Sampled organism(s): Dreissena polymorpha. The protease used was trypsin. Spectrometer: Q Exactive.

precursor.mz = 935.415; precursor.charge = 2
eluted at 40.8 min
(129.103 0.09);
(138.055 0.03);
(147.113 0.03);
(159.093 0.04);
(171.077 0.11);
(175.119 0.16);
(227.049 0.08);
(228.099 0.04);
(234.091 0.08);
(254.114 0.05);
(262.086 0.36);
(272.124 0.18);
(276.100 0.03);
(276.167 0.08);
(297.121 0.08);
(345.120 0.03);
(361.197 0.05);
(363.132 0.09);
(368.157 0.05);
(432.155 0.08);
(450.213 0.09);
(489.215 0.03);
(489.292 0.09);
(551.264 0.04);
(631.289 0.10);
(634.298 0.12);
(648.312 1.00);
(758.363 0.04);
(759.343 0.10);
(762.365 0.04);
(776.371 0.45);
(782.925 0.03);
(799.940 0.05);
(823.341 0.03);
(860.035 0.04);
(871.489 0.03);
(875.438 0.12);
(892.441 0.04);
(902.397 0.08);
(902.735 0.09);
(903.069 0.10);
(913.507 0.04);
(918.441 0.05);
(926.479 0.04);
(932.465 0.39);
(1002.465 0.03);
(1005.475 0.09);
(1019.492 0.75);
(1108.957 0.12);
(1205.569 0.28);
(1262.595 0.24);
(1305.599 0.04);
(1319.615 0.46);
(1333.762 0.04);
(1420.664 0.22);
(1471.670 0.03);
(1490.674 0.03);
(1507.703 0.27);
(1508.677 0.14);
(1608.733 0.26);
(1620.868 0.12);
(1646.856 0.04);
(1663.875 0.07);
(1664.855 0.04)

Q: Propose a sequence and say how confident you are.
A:
* TC(cam)TSTGGWSGVQPTC(pam)TR 0.90

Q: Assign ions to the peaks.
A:
648.312 → y5
1019.492 → y9
1319.615 → y12
776.371 → y6
932.465 → y8
262.086 → b2
1205.569 → y10
1507.703 → y14
1608.733 → y15
1262.595 → y11
1420.664 → y13
175.119 → y1
875.438 → y7
759.343 → y6-NH3
631.289 → y5-NH3
363.132 → b3
450.213 → y3
276.167 → y2
432.155 → b4-H2O
234.091 → a2
758.363 → y6-H2O
551.264 → y4
159.093 → imm(W)
1490.674 → y14-NH3
345.120 → b3-H2O
276.100 → int TC(pam)
1002.465 → y9-NH3

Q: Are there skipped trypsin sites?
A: Missed cleavages: none.

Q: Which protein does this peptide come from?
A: Sushi domain-containing protein (DPMN_100300, A0A9D4LH93), residues 577 to 593.